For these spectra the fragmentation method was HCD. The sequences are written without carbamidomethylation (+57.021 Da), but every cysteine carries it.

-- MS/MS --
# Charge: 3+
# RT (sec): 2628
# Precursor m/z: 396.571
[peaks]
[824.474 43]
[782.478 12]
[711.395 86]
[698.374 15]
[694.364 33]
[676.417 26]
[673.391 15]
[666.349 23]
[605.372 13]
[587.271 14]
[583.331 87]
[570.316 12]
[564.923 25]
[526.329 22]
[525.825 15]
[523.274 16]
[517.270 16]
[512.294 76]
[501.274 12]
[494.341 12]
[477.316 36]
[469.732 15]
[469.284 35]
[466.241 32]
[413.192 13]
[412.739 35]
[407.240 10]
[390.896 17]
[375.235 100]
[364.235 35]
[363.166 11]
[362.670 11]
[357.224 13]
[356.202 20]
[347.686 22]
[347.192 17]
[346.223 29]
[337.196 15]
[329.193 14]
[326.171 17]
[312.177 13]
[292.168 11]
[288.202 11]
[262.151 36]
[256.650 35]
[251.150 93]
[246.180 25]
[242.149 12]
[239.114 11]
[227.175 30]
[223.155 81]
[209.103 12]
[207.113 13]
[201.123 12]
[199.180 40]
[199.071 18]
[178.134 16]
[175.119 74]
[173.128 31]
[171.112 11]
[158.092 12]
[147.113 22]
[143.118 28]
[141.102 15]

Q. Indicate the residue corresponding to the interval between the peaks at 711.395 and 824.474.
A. For a gap of 113.079, the match is leucine or isoleucine (L/I), with residue mass 113.084.

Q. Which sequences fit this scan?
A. HLLLQAHLSR
ID confidence: secure, 99%
Next best: none close

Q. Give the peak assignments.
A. y1 = 175.119; y2 = 262.151; y3 = 375.235; y4 = 512.294; y4²⁺ = 256.650; y5 = 583.331; y5²⁺ = 292.168; y6 = 711.395; y6²⁺ = 356.202; y7 = 824.474; y7²⁺ = 412.739; y8²⁺ = 469.284; y9²⁺ = 525.825; b2 = 251.150; b3 = 364.235; b4 = 477.316; b5 = 605.372; b6 = 676.417; b7²⁺ = 407.240; y1-NH3 = 158.092; y3-H2O = 357.224; y6-NH3 = 694.364; y6-H2O²⁺ = 347.192; y6-NH3²⁺ = 347.686; b3-H2O = 346.223; a2 = 223.155; parent-NH3³⁺ = 390.896; int(LS-CO) = 173.128; int(LL-CO) = 199.180; int(LS) = 201.123; int(AH) = 209.103; int(LL) = 227.175; int(LQ) = 242.149

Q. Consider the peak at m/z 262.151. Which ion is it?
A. m/z 262.151 represents y2, namely the last 2 residues (SR), charge 1+.